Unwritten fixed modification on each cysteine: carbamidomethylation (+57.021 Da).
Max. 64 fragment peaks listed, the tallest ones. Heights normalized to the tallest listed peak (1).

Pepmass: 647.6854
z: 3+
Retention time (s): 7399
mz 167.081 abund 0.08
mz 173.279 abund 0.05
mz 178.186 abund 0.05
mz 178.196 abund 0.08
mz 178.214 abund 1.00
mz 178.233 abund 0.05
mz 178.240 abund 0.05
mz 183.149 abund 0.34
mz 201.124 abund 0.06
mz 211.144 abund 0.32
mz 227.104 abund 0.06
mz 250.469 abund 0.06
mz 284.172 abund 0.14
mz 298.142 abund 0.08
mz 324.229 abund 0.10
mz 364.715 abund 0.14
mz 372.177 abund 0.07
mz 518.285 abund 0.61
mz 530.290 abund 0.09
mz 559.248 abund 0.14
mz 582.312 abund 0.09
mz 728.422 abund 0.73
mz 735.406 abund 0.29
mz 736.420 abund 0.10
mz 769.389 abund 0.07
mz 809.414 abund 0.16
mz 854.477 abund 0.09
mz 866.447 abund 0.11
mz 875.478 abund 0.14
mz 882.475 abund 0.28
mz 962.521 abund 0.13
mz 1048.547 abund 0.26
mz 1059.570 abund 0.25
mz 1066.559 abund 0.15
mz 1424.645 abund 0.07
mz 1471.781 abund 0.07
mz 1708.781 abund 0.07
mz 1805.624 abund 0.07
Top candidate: LPLPEANFPSFPLPHHK - 0.99
Formula: C94H137N23O22; Calculated mass: 1940.0309 Da; Share of listed intensity explained: 67%; Bonds covered: 9 of 16; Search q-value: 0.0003; Neutral mass: 1940.034 Da; Peptide ends: one end was not made by the enzyme; Residues the ladder does not order: L1-P2, P4-N7, P12-L13, P14-H15, H16-K17
Interpreted peaks: y2 284.17, y4 518.29, y6 728.42, y6++ 364.72, y8 962.52, y9 1059.57, y9++ 530.29, y14++ 809.41, b2 211.14, b3 324.23, b7 735.41, b8 882.48, b10 1066.56, b10-H2O 1048.55, a2 183.15, a8 854.48, internal PE 227.10, internal PEA 298.14, internal PHH 372.18, internal PEANF 559.25, internal PLPHH 582.31

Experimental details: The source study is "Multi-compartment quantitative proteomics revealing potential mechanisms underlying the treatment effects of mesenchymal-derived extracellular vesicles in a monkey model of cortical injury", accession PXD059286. Taxon: Macaca mulatta. Experimental condition: material: depleted plasma; health: cortical injury of primary motor cortex; time: 14 days after injury (before second infusion). Proteolysis was carried out with trypsin. Precursors were fragmented using HCD; instrument: Orbitrap Fusion Lumos.